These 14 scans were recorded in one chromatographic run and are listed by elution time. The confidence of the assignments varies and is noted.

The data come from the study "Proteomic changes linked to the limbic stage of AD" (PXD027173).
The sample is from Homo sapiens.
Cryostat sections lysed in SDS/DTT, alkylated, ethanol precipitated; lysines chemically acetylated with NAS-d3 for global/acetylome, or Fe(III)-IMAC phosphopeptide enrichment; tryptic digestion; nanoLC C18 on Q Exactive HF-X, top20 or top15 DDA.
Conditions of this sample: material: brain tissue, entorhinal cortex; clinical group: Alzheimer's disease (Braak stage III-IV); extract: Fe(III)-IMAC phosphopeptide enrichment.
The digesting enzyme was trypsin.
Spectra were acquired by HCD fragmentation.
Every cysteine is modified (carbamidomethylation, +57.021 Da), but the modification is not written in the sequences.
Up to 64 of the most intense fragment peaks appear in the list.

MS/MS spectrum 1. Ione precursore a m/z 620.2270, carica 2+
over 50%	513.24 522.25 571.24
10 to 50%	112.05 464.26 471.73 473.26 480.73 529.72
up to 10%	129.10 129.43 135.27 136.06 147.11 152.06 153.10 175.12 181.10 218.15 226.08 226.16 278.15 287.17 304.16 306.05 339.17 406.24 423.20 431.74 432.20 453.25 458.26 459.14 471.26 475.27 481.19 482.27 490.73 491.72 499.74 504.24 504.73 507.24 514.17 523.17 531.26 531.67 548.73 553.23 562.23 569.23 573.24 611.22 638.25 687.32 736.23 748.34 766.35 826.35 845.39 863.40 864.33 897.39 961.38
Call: T[+79.9663]PPKS[+79.9663]PSS[+79.9663]AK
Assignment confidence: medium, 80%
Runners-up: T[+79.9663]PPKS[+79.9663]PS[+79.9663]SAK [very low, 15%]
The site of the modification is ambiguous.
Measured neutral mass: 1238.439 Da
Fragment assignments, taking the likeliest candidate:
* 147.11 = y1
* 218.15 = y2
* 569.23 = y5
* 736.23 = y6
* 864.33 = y7
* 961.38 = y8
* 481.19 = y8++
* 529.72 = y9++
* 129.10 = y1-H2O
* 287.17 = y3-H3PO4
* 471.26 = y5-H3PO4
* 638.25 = y6-H3PO4
* 766.35 = y7-H3PO4
* 863.40 = y8-H3PO4
* 432.20 = y8-H3PO4++
* 480.73 = y9-H3PO4++
* 181.10 = b2-H3PO4
* 278.15 = b3-H3PO4
* 406.24 = b4-H3PO4
* 573.24 = b5-H3PO4
* 571.24 = precursor-H3PO4++
* 611.22 = precursor-H2O++

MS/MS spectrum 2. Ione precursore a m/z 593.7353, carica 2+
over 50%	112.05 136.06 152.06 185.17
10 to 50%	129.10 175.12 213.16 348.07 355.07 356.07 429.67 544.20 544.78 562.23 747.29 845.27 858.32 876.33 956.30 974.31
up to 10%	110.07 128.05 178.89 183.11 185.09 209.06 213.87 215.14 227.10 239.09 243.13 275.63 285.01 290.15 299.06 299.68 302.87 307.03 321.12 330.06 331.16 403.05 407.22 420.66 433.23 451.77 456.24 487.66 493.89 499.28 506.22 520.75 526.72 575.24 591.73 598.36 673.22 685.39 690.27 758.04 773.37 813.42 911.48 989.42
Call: VLEGDS[+79.9663]SEDR
Assignment confidence: fairly high, 95%
Measured neutral mass: 1185.456 Da
Fragment assignments:
* 175.12 = y1
* 290.15 = y2
* 506.22 = y4
* 673.22 = y5
* 845.27 = y7
* 974.31 = y8
* 487.66 = y8++
* 544.20 = y9++
* 213.16 = b2
* 575.24 = y5-H3PO4
* 690.27 = y6-H3PO4
* 747.29 = y7-H3PO4
* 876.33 = y8-H3PO4
* 956.30 = y8-H2O
* 989.42 = y9-H3PO4
* 185.17 = a2

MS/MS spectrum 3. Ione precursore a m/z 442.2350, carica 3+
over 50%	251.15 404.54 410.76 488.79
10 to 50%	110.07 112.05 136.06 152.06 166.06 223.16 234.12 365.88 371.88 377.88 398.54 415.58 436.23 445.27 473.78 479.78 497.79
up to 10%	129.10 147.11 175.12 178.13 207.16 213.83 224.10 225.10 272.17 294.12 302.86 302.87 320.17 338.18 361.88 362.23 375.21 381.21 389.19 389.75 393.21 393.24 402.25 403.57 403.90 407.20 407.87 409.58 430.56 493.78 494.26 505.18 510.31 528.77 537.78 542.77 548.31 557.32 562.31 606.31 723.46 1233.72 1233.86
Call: LHSS[+79.9663]PPVVRPR
Assignment confidence: high, 99%
Measured neutral mass: 1323.683 Da
Fragment assignments:
* 175.12 = y1
* 272.17 = y2
* 723.46 = y6
* 362.23 = y6++
* 410.76 = y7++
* 494.26 = y8++
* 537.78 = y9++
* 606.31 = y10++
* 404.54 = y10+++
* 251.15 = b2
* 338.18 = b3
* 505.18 = b4
* 510.31 = y4-NH3
* 402.25 = y7-NH3++
* 445.27 = y8-H3PO4++
* 488.79 = y9-H3PO4++
* 528.77 = y9-H2O++
* 557.32 = y10-H3PO4++
* 320.17 = b3-H2O
* 407.20 = b4-H3PO4
* 223.16 = a2
* 409.58 = precursor-H3PO4+++
* 436.23 = precursor-H2O+++
* 225.10 = int(HS)
* 110.07 = imm H

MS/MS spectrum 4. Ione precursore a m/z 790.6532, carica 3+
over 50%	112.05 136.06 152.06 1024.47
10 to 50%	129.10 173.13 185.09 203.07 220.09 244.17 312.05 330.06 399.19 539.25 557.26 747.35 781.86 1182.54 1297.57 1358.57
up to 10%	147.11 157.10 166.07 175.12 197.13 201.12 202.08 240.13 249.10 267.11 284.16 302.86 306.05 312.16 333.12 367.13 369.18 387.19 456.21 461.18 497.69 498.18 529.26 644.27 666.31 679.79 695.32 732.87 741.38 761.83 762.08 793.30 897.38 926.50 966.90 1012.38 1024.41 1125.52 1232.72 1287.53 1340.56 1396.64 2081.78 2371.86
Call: EKEPAEGNESSEAPS[+79.9663]PVNAM[+15.9949]NS
Assignment confidence: fairly high, 90%
Measured neutral mass: 2368.938 Da
Fragment assignments:
* 220.09 = y2
* 367.13 = y3
* 1012.38 = y9
* 387.19 = b3
* 1287.53 = b12
* 644.27 = b12++
* 1358.57 = b13
* 679.79 = b13++
* 966.90 = b18++
* 202.08 = y2-H2O
* 203.07 = y2-NH3
* 240.13 = b2-H2O
* 369.18 = b3-H2O
* 185.09 = b3-H2O++
* 666.31 = b6-H2O
* 1340.56 = b13-H2O

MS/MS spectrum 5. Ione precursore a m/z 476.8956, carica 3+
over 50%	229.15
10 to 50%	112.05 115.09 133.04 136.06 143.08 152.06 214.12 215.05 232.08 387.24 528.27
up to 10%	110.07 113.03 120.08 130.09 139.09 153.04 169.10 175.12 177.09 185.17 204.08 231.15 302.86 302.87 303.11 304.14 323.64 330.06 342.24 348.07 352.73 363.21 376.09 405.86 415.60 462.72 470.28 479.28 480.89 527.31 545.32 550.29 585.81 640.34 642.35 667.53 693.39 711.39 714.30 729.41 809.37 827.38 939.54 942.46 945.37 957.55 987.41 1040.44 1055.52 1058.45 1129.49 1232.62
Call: AAACPSS[+79.9663]PHKIPL
Assignment confidence: high, 98%
Measured neutral mass: 1427.665 Da
Fragment assignments:
* 229.15 = y2
* 342.24 = y3
* 352.73 = y6++
* 1055.52 = y9
* 528.27 = y9++
* 405.86 = y10+++
* 143.08 = b2
* 214.12 = b3
* 387.24 = y7-H3PO4++
* 957.55 = y9-H3PO4
* 479.28 = y9-H3PO4++
* 115.09 = a2
* 204.08 = int(AC-CO)
* 232.08 = int(AC)
* 303.11 = int(AAC)
* 363.21 = int(PHK)
* 714.30 = int(PSS[+79.9663]PHK)
* 110.07 = imm H
* 133.04 = imm C(cam)

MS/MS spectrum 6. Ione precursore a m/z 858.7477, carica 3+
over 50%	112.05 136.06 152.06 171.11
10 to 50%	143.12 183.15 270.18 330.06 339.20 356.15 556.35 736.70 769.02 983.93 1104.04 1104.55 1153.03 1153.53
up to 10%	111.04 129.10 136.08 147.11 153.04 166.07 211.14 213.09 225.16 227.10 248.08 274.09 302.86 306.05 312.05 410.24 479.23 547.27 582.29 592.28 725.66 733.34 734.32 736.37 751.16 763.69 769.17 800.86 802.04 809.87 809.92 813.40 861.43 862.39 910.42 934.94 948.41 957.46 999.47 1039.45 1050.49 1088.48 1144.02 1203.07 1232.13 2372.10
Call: AVVPLQAGDGEEGPAPEPHS[+79.9663]PPSKK
Assignment confidence: fairly high, 90%
Measured neutral mass: 2573.221 Da
Fragment assignments:
* 147.11 = y1
* 556.35 = y5
* 957.46 = y8
* 479.23 = y8++
* 592.28 = y10++
* 862.39 = y16++
* 948.41 = y18++
* 983.93 = y19++
* 1153.03 = y22++
* 769.02 = y22+++
* 802.04 = y23+++
* 171.11 = b2
* 270.18 = b3
* 129.10 = y1-H2O
* 813.40 = y16-H3PO4++
* 934.94 = y19-H3PO4++
* 1039.45 = y20-NH3++
* 1104.04 = y22-H3PO4++
* 1144.02 = y22-H2O++
* 143.12 = a2
* 339.20 = int(PLQ)
* 410.24 = int(PLQA)
* 582.29 = int(PLQAGD)
* 1104.55 = y22-H3PO4++ isotope
* 1153.53 = y22++ isotope

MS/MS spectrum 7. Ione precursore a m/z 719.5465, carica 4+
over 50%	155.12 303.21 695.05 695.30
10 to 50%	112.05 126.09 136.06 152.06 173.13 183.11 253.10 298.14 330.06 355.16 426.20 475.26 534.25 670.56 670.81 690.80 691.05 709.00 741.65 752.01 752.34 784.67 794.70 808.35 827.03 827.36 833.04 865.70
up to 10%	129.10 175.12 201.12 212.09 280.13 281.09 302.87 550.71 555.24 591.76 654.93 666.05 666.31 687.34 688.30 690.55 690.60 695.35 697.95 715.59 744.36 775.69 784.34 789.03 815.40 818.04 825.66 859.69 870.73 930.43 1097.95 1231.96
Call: SLDGAEFS[+79.9663]RPASVS[+79.9663]EN[+0.9840]HDAGPDGDKR
Assignment confidence: medium, 65%
Runners-up: S[+79.9663]LDGAEFSRPASVS[+79.9663]ENHDAGPDGDKR isolated at M+1 [very low, 10%]; S[+79.9663]LDGAEFSRPAS[+79.9663]VSENHDAGPDGDKR isolated at M+1 [very low, 10%]; S[+79.9663]LDGAEFS[+79.9663]RPASVSENHDAGPDGDKR isolated at M+1 [very low, 5%]
Measured neutral mass: 2874.157 Da
Fragment assignments, taking the likeliest candidate:
* 175.12 = y1
* 303.21 = y2
* 475.26 = y4
* 687.34 = y6
* 744.36 = y7
* 815.40 = y8
* 930.43 = y9
* 534.25 = y10++
* 591.76 = y11++
* 201.12 = b2
* 183.11 = b2-H2O
* 298.14 = b3-H2O
* 355.16 = b4-H2O
* 426.20 = b5-H2O
* 555.24 = b6-H2O
* 690.80 = b13-NH3++
* 173.13 = a2
* 695.05 = precursor-H3PO4++++
* 695.30 = precursor-H3PO4++++ isotope

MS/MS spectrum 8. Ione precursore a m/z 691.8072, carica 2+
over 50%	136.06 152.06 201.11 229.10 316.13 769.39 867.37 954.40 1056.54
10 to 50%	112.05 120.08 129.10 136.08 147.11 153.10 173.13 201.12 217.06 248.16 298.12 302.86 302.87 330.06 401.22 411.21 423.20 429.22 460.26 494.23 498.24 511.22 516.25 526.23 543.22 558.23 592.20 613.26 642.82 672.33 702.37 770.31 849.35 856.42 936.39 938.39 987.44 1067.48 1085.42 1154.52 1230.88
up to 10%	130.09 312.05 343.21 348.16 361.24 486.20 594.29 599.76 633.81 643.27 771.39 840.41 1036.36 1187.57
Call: PMSISPPDFS[+79.9663]PK
Assignment confidence: high, 99%
Measured neutral mass: 1381.600 Da
Fragment assignments:
* 147.11 = y1
* 558.23 = y4
* 770.31 = y6
* 867.37 = y7
* 954.40 = y8
* 1067.48 = y9
* 1154.52 = y10
* 229.10 = b2
* 316.13 = b3
* 429.22 = b4
* 516.25 = b5
* 129.10 = y1-H2O
* 130.09 = y1-NH3
* 460.26 = y4-H3PO4
* 672.33 = y6-H3PO4
* 769.39 = y7-H3PO4
* 849.35 = y7-H2O
* 856.42 = y8-H3PO4
* 936.39 = y8-H2O
* 1056.54 = y10-H3PO4
* 1187.57 = y11-H3PO4
* 298.12 = b3-H2O
* 411.21 = b4-H2O
* 498.24 = b5-H2O
* 201.11 = a2
* 401.22 = a4
* 642.82 = precursor-H3PO4++
* 173.13 = int(SI-CO)
* 201.12 = int(SI)
* 120.08 = imm F

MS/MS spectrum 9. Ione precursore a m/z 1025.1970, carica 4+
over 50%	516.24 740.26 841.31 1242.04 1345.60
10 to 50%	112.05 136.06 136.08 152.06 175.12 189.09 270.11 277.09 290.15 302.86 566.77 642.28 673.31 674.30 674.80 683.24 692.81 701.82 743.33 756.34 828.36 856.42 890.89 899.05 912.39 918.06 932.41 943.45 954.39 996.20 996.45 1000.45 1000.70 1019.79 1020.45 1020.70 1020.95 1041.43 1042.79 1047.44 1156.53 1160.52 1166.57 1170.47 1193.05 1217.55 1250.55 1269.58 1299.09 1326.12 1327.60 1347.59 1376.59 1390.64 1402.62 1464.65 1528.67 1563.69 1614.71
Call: unassigned
Measured neutral mass: 4096.759 Da

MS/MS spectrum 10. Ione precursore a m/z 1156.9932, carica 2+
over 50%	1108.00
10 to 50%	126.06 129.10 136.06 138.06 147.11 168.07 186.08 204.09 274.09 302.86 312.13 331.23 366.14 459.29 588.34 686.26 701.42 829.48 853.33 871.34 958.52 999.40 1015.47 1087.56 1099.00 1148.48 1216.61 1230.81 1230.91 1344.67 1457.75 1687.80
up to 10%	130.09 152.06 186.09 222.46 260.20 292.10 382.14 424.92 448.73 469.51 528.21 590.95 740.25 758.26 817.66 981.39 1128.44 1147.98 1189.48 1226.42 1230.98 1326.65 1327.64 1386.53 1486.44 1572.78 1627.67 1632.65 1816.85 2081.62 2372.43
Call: GQGS[+79.9663]SEDDLQEEEQIEQAIK
Assignment confidence: fairly high, 85%
Runners-up: GQGSS[+79.9663]EDDLQEEEQIEQAIK [very low, 15%]
The site of the modification is ambiguous.
Measured neutral mass: 2311.972 Da
Fragment assignments, taking the likeliest candidate:
* 147.11 = y1
* 260.20 = y2
* 331.23 = y3
* 459.29 = y4
* 588.34 = y5
* 701.42 = y6
* 829.48 = y7
* 958.52 = y8
* 1087.56 = y9
* 1216.61 = y10
* 1344.67 = y11
* 1457.75 = y12
* 1572.78 = y13
* 1687.80 = y14
* 1816.85 = y15
* 186.09 = b2
* 1226.42 = b11
* 129.10 = y1-H2O
* 130.09 = y1-NH3
* 1326.65 = y11-H2O
* 1327.64 = y11-NH3
* 1015.47 = y18-H3PO4++
* 312.13 = b4-H3PO4
* 528.21 = b6-H3PO4
* 758.26 = b8-H3PO4
* 871.34 = b9-H3PO4
* 999.40 = b10-H3PO4
* 1128.44 = b11-H3PO4
* 1386.53 = b13-H3PO4
* 1627.67 = b15-H3PO4
* 1108.00 = precursor-H3PO4++
* 1147.98 = precursor-H2O++
* 1148.48 = precursor-NH3++

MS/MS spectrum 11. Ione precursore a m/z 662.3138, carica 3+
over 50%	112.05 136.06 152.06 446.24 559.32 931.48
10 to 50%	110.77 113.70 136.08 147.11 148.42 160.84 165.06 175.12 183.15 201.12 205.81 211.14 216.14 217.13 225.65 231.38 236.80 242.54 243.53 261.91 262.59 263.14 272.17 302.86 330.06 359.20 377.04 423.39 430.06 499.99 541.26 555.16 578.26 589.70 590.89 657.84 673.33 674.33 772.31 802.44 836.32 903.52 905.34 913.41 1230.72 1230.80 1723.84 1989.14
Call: NSVGSLDS[+79.9663]TIEGSVISSPR
Assignment confidence: very low, 30%
Runners-up: NS[+79.9663]VGSLDSTIEGSVISSPR [very low, 25%]; NSVGSLDST[+79.9663]IEGSVISSPR [very low, 20%]; NSVGS[+79.9663]LDSTIEGSVISSPR [very low, 15%]
The site of the modification is ambiguous.
Measured neutral mass: 1983.920 Da
Fragment assignments, taking the likeliest candidate:
* 175.12 = y1
* 272.17 = y2
* 359.20 = y3
* 446.24 = y4
* 559.32 = y5
* 802.44 = y8
* 931.48 = y9
* 541.26 = b6-NH3

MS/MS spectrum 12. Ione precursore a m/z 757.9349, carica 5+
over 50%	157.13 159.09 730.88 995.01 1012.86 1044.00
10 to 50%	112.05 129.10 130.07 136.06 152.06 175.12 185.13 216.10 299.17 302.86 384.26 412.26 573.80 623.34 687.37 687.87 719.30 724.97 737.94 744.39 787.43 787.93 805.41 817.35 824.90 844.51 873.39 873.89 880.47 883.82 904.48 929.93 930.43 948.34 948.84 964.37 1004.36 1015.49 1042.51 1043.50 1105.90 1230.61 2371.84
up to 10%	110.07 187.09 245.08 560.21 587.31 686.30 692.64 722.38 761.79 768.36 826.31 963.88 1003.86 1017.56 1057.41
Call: HGSYDS[+79.9663]LASDHSGQEDEEWLSQVEIVTHTGPHR isolated at M+2
Assignment confidence: medium, 70%
Runners-up: HGSYDSLAS[+79.9663]DHSGQEDEEWLSQVEIVTHTGPHR isolated at M+2 [very low, 10%]; HGSYDSLASDHS[+79.9663]GQEDEEWLSQVEIVTHTGPHR isolated at M+2 [very low, 5%]
The site of the modification is ambiguous.
Measured neutral mass: 3784.638 Da (M+2 peak)
Fragment assignments, taking the likeliest candidate:
* 175.12 = y1
* 805.41 = y7
* 904.48 = y8
* 1017.56 = y9
* 573.80 = y10++
* 623.34 = y11++
* 687.37 = y12++
* 730.88 = y13++
* 787.43 = y14++
* 880.47 = y15++
* 587.31 = y15+++
* 560.21 = b5
* 761.79 = b14++
* 826.31 = b15++
* 883.82 = b16++
* 948.34 = b17++
* 1012.86 = b18++
* 1105.90 = b19++
* 963.88 = b18-H3PO4++
* 1003.86 = b18-H2O++
* 1004.36 = b18-NH3++
* 737.94 = precursor-H3PO4^5
* 157.13 = int(LA-CO)
* 185.13 = int(LA)
* 216.10 = int(SQ)
* 245.08 = int(ED)
* 110.07 = imm H
* 159.09 = imm W
* 687.87 = y12++ isotope
* 787.93 = y14++ isotope
* 948.84 = b17++ isotope
* 964.37 = b18-H3PO4++ isotope

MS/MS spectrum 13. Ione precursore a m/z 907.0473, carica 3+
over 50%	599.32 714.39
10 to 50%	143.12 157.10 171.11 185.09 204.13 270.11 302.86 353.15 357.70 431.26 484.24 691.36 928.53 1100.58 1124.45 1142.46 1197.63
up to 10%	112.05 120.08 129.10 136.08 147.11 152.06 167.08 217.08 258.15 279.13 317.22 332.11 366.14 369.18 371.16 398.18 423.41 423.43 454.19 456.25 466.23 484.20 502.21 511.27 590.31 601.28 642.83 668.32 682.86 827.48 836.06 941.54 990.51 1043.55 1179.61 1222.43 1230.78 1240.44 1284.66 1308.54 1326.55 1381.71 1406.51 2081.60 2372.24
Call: AVSEDVS[+79.9663]N[+0.9840]GS[+79.9663]SGSPSPGDTLPWNLGK
Assignment confidence: medium, 80%
Measured neutral mass: 2718.120 Da
Fragment assignments:
* 147.11 = y1
* 204.13 = y2
* 317.22 = y3
* 431.26 = y4
* 714.39 = y6
* 357.70 = y6++
* 827.48 = y7
* 928.53 = y8
* 1043.55 = y9
* 1100.58 = y10
* 1197.63 = y11
* 599.32 = y11++
* 1284.66 = y12
* 642.83 = y12++
* 1381.71 = y13
* 691.36 = y13++
* 171.11 = b2
* 258.15 = b3
* 502.21 = b5
* 601.28 = b6
* 129.10 = y1-H2O
* 1179.61 = y11-H2O
* 590.31 = y11-H2O++
* 369.18 = b4-H2O
* 484.20 = b5-H2O
* 1240.44 = b13-H3PO4
* 143.12 = a2
* 157.10 = int(SP-CO)
* 167.08 = int(SP-H2O)
* 185.09 = int(SP)
* 217.08 = int(SE)
* 270.11 = int(PGD)
* 332.11 = int(SED)
* 371.16 = int(PGDT)
* 398.18 = int(PWN)
* 454.19 = int(PSPGD)
* 484.24 = int(PGDTL)
* 511.27 = int(LPWN)

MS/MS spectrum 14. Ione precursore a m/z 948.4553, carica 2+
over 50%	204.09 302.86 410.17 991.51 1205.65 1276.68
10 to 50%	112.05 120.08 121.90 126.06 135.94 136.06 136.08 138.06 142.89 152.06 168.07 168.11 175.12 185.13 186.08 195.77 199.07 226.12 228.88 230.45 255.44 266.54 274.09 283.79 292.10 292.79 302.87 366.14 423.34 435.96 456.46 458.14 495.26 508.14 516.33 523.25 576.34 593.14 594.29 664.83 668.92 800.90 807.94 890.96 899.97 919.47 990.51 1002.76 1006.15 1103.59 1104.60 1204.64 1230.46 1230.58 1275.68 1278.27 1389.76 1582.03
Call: DS[+79.9663]PQLATLADEVSASLAK
Assignment confidence: fairly high, 90%
Measured neutral mass: 1894.896 Da
Fragment assignments:
* 576.34 = y6
* 919.47 = y9
* 990.51 = y10
* 1103.59 = y11
* 1204.64 = y12
* 1275.68 = y13
* 508.14 = b4
* 410.17 = b4-H3PO4
* 523.25 = b5-H3PO4
* 594.29 = b6-H3PO4
* 1104.60 = y11 isotope